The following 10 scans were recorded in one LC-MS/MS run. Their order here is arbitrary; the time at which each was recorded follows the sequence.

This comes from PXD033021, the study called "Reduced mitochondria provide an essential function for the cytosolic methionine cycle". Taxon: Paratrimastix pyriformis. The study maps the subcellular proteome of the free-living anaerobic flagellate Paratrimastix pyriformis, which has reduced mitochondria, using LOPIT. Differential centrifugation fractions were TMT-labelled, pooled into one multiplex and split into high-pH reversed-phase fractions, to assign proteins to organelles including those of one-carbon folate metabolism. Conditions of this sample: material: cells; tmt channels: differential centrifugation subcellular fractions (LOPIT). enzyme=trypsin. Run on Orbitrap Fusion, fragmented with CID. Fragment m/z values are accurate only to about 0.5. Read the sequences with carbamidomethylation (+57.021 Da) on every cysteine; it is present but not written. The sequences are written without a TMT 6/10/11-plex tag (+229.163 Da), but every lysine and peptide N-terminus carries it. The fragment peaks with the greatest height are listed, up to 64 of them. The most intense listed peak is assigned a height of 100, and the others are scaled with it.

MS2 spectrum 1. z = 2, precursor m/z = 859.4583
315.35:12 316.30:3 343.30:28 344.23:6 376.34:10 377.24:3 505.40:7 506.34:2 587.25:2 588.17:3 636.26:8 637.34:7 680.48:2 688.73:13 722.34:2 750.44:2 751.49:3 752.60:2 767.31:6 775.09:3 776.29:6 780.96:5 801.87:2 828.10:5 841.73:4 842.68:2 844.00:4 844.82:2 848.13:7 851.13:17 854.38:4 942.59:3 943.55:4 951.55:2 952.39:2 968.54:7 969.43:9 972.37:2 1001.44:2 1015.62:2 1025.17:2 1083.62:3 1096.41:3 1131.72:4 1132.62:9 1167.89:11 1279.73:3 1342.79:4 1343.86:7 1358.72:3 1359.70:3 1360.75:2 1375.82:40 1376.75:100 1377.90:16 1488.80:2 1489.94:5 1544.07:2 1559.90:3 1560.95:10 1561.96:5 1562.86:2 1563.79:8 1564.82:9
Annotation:
y1 +K: 376.34
y2 +E: 505.40
y4 +MM: 767.31
y6 +NS: 968.54
y7 +Y: 1131.72
y9 +PF: 1375.82
y9++: 688.73
b1 +L: 343.30
b9: 1342.79
y9-NH3: 1358.72
a1: 315.35
y1 isotope: 377.24
y2 isotope: 506.34
y9-NH3 isotope: 1359.70
Likeliest peptide: LPFYNSMMEK
How sure: 99%
Close rivals: n/a
Eluted at 123.7 min

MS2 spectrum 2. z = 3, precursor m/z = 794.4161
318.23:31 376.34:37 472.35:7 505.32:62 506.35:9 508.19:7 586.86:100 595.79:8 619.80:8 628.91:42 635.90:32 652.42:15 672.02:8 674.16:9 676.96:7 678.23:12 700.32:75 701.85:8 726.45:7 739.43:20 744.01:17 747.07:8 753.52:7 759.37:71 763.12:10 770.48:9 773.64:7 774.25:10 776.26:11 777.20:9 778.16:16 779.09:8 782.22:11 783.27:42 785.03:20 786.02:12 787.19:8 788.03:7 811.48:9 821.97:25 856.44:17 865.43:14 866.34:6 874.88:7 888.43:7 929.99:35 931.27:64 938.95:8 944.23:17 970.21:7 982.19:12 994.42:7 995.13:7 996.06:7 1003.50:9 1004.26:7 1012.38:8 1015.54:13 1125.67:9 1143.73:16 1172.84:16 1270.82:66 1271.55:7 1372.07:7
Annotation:
y1 +K: 376.34
y2 +E: 505.32
y3 +F: 652.42
y4 +S: 739.43
b2 +EL: 472.35
b4 +DL: 700.32
b7 +PSM: 1015.54
b8 +Q: 1143.73
b9++ +I: 628.91
b11++ +DD: 744.01
b13++ +VG: 821.97
b14++ +S: 865.43
b15++ +F: 938.95
b15-H2O++: 929.99
b16-H2O++: 994.42
b14-H2O++ or a6: 856.44
y8 or b8-H2O: 1125.67
y2 isotope: 506.35
Likeliest peptide: ELDLPSMQIDDVGSFEK
How sure: 99%
Close rivals: n/a
Eluted at 142.0 min

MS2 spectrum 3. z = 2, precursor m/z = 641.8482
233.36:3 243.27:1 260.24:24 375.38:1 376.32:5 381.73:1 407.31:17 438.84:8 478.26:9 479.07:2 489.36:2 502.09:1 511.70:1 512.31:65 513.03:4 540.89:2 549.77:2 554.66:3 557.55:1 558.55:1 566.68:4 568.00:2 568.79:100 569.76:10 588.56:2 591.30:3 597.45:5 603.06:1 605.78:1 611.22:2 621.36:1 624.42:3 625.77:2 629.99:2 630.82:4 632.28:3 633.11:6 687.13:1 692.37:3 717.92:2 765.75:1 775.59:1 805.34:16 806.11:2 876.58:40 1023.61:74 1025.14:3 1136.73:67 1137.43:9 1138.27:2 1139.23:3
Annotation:
y2 +IQ: 260.24
y3 +F: 407.31
y4 +A: 478.26
y5 +L: 591.30
b4: 692.37
b5 +L: 805.34
b6 +A: 876.58
b7 +F: 1023.61
b8 +I: 1136.73
p-H2O++: 633.11
y4 isotope: 479.07
Likeliest peptide: FDEALAFIQ
How sure: 99%
Close rivals: n/a
Eluted at 163.4 min

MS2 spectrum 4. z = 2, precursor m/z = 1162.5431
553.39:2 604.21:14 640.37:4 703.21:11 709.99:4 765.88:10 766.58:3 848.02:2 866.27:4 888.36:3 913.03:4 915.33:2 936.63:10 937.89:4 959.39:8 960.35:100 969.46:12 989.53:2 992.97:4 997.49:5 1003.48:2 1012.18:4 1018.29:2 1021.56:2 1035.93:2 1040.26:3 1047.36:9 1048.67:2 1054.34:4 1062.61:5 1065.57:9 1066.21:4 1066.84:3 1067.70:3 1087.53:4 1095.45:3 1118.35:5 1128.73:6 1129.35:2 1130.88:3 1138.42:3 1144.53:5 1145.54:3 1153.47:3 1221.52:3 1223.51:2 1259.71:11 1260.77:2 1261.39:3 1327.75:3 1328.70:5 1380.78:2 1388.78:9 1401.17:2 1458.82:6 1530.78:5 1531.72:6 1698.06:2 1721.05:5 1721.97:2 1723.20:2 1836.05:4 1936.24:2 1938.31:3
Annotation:
y8: 936.63
y9 +E: 1065.57
y11 +FD: 1327.75
y12 +M: 1458.82
y14 +VY: 1721.05
y15 +D: 1836.05
b3 +QMD: 604.21
b4 +V: 703.21
b6 +YM: 997.49
b7 +F: 1144.53
b8 +D: 1259.71
b9 +E: 1388.78
y9-NH3: 1048.67
a6: 969.46
b7 isotope: 1145.54
b8 isotope: 1260.77
y14 isotope: 1721.97
Likeliest peptide: QMDVYMFDEPSSYLDVR
How sure: 99%
Close rivals: n/a
Eluted at 140.0 min

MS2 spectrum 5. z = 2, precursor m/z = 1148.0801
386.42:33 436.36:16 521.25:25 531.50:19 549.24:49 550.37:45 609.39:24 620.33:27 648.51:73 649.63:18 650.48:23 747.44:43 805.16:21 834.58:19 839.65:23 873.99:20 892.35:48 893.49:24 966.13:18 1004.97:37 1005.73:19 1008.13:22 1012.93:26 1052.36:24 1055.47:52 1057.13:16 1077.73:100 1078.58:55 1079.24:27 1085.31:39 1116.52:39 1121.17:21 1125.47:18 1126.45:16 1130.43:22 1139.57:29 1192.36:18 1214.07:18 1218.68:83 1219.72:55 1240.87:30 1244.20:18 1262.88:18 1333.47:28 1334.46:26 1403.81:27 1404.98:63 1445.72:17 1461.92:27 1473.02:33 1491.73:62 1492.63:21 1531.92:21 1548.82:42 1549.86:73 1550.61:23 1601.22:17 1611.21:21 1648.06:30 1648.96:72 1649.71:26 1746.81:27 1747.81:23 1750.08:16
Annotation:
y5: 609.39
y8 +SPV: 892.35
y9 +Y: 1055.47
y10 +Y: 1218.68
y11 +D: 1333.47
y12 +Q: 1461.92
y13 +S: 1548.82
y14 +V: 1648.06
y15 +V: 1746.81
y15++: 873.99
y17++ +VY: 1004.97
b2 +GV: 386.42
b3 +Y: 549.24
b4 +V: 648.51
b5 +V: 747.44
b6 +S: 834.58
b8 +QD: 1077.73
b9 +Y: 1240.87
b10 +Y: 1403.81
b3-H2O: 531.50
a3: 521.25
b4 isotope: 649.63
y8 isotope: 893.49
b8 isotope: 1078.58
y10 isotope: 1219.72
y11 isotope: 1334.46
y15 isotope: 1747.81
Likeliest peptide: GVYVVSQDYYSPVTFDAR
How sure: 99%
Close rivals: n/a
Eluted at 125.1 min

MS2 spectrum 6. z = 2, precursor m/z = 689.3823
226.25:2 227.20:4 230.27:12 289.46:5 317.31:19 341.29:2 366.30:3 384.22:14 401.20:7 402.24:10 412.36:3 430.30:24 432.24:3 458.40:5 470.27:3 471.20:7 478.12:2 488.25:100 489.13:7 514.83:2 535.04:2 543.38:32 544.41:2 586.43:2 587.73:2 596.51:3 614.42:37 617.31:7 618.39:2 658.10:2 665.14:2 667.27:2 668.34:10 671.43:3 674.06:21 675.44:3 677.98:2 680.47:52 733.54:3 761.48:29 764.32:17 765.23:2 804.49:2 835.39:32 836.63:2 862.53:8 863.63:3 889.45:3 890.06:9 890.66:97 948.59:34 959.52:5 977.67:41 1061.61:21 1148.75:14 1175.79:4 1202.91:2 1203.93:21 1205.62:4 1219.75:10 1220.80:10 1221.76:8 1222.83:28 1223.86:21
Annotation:
y3 +PER: 401.20
y4 +S: 488.25
y5 +E: 617.31
y6 +F: 764.32
y7 +A: 835.39
y8 +L: 948.59
y9 +I: 1061.61
b1 +S: 317.31
b2 +I: 430.30
b3 +L: 543.38
b4 +A: 614.42
b5 +F: 761.48
b6 +E: 890.66
b7 +S: 977.67
y3-NH3: 384.22
y4-H2O: 470.27
y4-NH3: 471.20
b2-H2O: 412.36
b4-H2O: 596.51
b7-H2O: 959.52
a2: 402.24
a4: 586.43
a5: 733.54
a6: 862.53
p-H2O++: 680.47
y4 isotope: 489.13
b3 isotope: 544.41
y5 isotope: 618.39
y6 isotope: 765.23
Likeliest peptide: SILAFESPER
How sure: 99%
Close rivals: n/a
Eluted at 99.6 min

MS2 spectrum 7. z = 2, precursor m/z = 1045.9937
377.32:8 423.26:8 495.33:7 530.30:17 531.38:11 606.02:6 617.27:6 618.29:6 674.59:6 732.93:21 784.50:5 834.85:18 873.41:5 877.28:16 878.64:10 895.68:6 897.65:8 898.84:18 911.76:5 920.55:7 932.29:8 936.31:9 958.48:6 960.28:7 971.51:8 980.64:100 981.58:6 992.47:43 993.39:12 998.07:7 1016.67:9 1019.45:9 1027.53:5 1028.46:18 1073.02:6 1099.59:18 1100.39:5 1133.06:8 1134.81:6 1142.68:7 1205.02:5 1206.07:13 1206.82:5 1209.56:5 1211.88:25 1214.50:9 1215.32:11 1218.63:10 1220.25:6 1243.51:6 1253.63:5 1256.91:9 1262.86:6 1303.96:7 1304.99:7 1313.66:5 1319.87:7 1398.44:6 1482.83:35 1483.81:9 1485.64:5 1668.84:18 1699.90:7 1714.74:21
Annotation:
y3 +QYL: 423.26
y6 +TYW: 873.41
y8 +PE: 1099.59
y9 +D: 1214.50
y10 +V: 1313.66
y14: 1714.74
b1 +F: 377.32
b6: 877.28
b7 +D: 992.47
b9 +PE: 1218.63
b10 +T: 1319.87
b11 +Y: 1482.83
b12 +W: 1668.84
b7 isotope: 993.39
y8 isotope: 1100.39
b11 isotope: 1483.81
Likeliest peptide: FPCGSVDPETYWQYL
How sure: 99%
Close rivals: n/a
Eluted at 175.8 min

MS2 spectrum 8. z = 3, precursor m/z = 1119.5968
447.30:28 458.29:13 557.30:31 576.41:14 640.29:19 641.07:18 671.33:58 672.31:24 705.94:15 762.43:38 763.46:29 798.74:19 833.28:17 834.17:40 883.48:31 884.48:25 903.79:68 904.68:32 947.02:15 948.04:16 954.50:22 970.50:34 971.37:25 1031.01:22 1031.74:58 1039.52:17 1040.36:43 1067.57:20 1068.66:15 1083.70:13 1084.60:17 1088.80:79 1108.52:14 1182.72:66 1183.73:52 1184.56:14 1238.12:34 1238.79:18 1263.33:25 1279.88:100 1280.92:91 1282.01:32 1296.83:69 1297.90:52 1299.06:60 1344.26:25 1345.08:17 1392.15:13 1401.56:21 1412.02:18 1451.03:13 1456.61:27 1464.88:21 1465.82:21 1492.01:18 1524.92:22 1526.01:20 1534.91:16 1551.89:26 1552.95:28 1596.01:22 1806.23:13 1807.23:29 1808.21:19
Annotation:
y2 +AK: 447.30
y3 +E: 576.41
y4 +W: 762.43
y6 +HA: 970.50
y7 +I: 1083.70
y8 +V: 1182.72
y9 +P: 1279.88
y10++ +M: 705.94
y11 +N: 1524.92
y12 +A: 1596.01
y14++ +PI: 903.79
y15++ +S: 947.02
y21++: 1238.12
b2 +DI: 458.29
b3 +V: 557.30
b4 +N: 671.33
b6 +PD: 883.48
b7 +A: 954.50
b8 +L: 1067.57
b12: 1464.88
b13 +S: 1551.89
b18++: 1039.52
y17++ or b18-H2O++: 1031.01
b4 isotope: 672.31
y6 isotope: 971.37
b8 isotope: 1068.66
y8 isotope: 1183.73
y9 isotope: 1280.92
b12 isotope: 1465.82
y11 isotope: 1526.01
b13 isotope: 1552.95
Likeliest peptide: DIVNPDALDNPASPIANMPVIHAWEAK
How sure: 99%
Close rivals: n/a
Eluted at 148.9 min

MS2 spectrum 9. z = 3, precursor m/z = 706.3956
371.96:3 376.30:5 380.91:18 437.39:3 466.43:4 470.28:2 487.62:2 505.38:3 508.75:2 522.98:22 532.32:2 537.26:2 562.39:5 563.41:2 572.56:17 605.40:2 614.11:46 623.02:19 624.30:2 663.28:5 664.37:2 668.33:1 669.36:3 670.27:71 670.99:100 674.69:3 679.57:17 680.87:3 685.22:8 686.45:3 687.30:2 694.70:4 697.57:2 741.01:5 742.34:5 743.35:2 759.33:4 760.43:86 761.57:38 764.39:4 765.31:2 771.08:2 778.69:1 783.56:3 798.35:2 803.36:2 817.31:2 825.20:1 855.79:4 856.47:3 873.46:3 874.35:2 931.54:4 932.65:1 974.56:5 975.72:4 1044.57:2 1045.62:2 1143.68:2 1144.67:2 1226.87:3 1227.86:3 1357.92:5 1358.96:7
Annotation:
y1 +K: 376.30
y2 +E: 505.38
y3 +G: 562.39
y4 +T: 663.28
y5 +P: 760.43
y5++: 380.91
y6 +L: 873.46
y6++: 437.39
y7 +T: 974.56
b6: 931.54
b7 +I: 1044.57
b7++: 522.98
b8++ +V: 572.56
b9++ +T: 623.02
b10++ +L: 679.57
y6-NH3: 856.47
b4-NH3: 669.36
b9-H2O++: 614.11
b10-H2O++: 670.27
y4 isotope: 664.37
y5 isotope: 761.57
y6 isotope: 874.35
b6 isotope: 932.65
y7 isotope: 975.72
Likeliest peptide: NVDQMNIVTLPTGEK
How sure: 99%
Close rivals: n/a
Eluted at 114.6 min

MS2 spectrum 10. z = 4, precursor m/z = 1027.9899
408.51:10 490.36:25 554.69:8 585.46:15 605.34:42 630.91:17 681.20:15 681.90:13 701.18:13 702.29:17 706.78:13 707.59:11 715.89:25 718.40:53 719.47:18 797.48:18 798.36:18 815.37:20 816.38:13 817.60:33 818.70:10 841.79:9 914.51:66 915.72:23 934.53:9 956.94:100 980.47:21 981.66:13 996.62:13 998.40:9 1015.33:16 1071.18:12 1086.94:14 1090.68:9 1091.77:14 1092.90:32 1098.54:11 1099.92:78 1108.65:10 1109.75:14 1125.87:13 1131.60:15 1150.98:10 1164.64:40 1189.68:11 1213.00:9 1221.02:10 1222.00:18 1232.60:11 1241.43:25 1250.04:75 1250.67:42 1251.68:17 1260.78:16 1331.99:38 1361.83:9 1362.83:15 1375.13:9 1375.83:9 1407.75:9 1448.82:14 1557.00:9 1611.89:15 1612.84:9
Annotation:
y2 +NK: 490.36
y3 +D: 605.34
y4 +I: 718.40
y5 +V: 817.60
y6 +Y: 980.47
y7 +Q: 1108.65
y10 +EGI: 1407.75
y17++: 1071.18
y18++ +G: 1099.92
y20++ +NE: 1221.02
y21++ +G: 1250.04
y23++ +SY: 1375.13
b4: 702.29
b5 +L: 815.37
b6 +V: 914.51
b8 +DC: 1189.68
b10 +AT: 1361.83
b11 +S: 1448.82
b12 +Y: 1611.89
b19++: 1150.98
b5-H2O: 797.48
b5-NH3: 798.36
a9: 1232.60
y7-H2O or y18-H2O++: 1090.68
b9 or y9-H2O: 1260.78
y4 isotope: 719.47
b5 isotope: 816.38
y5 isotope: 818.70
y6 isotope: 981.66
b12 isotope: 1612.84
Likeliest peptide: SEQQLVDCATSYGNEGCNGGLMTEGIQYVIDNK
How sure: 99%
Close rivals: n/a
Eluted at 153.1 min